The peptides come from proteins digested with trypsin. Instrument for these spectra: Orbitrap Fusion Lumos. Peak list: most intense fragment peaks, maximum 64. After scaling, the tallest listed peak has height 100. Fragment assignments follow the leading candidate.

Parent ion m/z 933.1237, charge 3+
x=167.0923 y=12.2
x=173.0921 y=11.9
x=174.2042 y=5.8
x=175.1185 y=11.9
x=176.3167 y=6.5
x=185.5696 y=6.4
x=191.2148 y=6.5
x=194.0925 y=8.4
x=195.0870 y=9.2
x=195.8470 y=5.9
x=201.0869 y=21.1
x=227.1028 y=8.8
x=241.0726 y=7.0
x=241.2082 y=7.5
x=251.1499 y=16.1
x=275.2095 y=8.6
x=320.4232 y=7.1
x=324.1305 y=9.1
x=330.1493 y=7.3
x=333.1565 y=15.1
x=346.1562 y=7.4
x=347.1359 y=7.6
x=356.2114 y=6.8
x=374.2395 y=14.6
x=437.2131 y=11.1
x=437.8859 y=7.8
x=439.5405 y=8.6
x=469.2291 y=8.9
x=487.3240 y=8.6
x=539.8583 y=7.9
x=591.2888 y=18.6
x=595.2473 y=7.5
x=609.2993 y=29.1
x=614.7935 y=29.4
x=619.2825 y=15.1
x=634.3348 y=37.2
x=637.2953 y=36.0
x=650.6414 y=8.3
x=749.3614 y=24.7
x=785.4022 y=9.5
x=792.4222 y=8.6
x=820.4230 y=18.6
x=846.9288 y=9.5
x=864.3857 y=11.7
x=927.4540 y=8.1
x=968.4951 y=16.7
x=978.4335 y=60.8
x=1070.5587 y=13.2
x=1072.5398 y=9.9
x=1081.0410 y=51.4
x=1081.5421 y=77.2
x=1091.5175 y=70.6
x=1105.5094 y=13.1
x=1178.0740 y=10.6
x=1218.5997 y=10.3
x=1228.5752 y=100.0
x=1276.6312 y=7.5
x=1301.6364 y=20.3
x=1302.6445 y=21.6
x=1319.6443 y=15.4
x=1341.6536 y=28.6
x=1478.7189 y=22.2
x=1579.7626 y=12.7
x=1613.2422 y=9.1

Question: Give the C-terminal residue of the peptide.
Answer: Arginine, i.e. R.

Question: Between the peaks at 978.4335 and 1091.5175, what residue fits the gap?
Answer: The distance between the peaks is 113.0840, which fits the residue mass of leucine or isoleucine (L/I), 113.0841.

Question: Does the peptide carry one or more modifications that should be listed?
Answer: No reportable modification.

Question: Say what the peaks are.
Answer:
- 1228.58: y11
- 1081.54: y19^2 13C
- 1091.52: y10
- 978.43: y9
- 1081.04: y19^2
- 634.33: y6
- 637.30: b6
- 614.79: y11^2
- 609.30: a6
- 1341.65: y12
- 749.36: y7
- 1478.72: y13
- 1302.64: b12-H2O 13C
- 201.09: b2
- 1301.64: b12-H2O
- 251.15: int(HI)
- 1319.64: b12
- 619.28: b6-H2O
- 1105.51: b10
- 1579.76: y14
- 167.09: int(GH-CO)
- 175.12: y1
- 173.09: a2
- 864.39: y8
- 437.21: int(LEGH)
- 1178.07: y21^2
- 1218.60: b11
- 846.93: y15^2
- 785.40: b14^2
- 195.09: int(GH)
- 324.13: int(EGH)
- 469.23: int(PELE)
- 227.10: int(PE)
- 927.45: precursor-NH3^3
- 346.16: y3-NH3

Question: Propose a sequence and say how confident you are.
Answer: EALEGHPELELTHIHLNDDTVAGMR (confidence 0.99)

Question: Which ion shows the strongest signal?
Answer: The identity of the m/z 1228.5752 peak is y11: the last 11 residues (HLNDDTVAGMR), charge 1+.